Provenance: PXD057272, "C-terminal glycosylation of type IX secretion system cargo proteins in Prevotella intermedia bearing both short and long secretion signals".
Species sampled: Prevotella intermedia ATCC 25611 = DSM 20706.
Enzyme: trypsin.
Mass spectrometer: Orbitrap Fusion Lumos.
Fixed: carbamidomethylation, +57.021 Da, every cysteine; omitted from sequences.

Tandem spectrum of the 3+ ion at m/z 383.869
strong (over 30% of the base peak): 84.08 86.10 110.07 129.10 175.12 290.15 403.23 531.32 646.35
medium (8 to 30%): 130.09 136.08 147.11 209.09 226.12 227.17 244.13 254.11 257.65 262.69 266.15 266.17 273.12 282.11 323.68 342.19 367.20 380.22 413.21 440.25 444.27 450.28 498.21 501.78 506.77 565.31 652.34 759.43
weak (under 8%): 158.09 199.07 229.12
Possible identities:
1. M[Oxidation]DKIDKLDR (firm, 99%)
Molecular formula: C47H84N14O17S; Theoretical neutral mass: 1148.5860 Da; Matched intensity: 62%; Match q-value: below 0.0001
Matched peaks: y1 (175.12); y2 (290.15); y3 (403.23); y4 (531.32); y4++ (266.17); y5 (646.35); y5++ (323.68); y6 (759.43); y6++ (380.22); y7++ (444.27); y8++ (501.78); y1-NH3 (158.09); y2-NH3 (273.12); y4-NH3++ (257.65); b2-CH4SO (199.07); b4-CH4SO (440.25); int. ID (229.12); int. DK (244.13); Imm-K-NH3 (84.08); Imm-L/I (86.10)